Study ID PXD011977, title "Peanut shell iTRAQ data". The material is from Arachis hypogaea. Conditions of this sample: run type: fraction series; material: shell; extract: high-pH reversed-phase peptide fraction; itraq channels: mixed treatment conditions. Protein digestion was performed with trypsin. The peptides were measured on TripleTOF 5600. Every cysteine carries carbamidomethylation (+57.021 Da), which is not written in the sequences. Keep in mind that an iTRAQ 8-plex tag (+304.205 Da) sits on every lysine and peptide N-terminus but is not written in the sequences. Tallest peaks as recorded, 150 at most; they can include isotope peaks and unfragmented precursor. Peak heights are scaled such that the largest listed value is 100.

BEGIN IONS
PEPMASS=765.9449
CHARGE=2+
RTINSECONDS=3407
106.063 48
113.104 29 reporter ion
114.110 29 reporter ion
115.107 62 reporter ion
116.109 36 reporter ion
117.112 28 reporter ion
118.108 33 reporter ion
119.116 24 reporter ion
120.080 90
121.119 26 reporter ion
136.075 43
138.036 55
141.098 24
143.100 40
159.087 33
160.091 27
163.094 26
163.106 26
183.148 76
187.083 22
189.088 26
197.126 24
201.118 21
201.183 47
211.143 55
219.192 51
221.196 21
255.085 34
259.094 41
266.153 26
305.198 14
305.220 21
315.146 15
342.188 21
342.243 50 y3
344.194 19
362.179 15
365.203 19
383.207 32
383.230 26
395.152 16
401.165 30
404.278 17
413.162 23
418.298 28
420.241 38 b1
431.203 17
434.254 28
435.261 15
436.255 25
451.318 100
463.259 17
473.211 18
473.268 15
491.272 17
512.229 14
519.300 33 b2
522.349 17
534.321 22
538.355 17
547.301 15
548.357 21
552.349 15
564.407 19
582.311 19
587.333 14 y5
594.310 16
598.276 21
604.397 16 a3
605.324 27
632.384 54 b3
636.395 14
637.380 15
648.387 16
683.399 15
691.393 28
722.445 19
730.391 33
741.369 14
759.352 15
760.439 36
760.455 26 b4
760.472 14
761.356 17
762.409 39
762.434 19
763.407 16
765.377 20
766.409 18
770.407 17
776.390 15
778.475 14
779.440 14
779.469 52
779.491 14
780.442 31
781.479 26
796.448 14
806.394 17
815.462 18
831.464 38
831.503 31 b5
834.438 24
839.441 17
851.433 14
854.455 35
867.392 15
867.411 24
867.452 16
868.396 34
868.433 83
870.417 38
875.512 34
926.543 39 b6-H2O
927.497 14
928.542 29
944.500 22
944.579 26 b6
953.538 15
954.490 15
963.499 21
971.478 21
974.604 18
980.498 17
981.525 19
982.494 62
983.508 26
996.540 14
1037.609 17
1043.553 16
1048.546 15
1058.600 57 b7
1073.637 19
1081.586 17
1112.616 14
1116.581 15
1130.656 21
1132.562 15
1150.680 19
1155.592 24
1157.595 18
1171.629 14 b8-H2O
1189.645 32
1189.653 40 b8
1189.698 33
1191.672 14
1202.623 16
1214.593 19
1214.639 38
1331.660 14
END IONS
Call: DVLQALNMPIL (fairly high)
Modified residues: only the fixed ones | Calculated monoisotopic mass: 1529.8794 Da | Share of listed intensity explained: 18% | Bond coverage: 8 of 10 | Residues the ladder does not order: P9-L11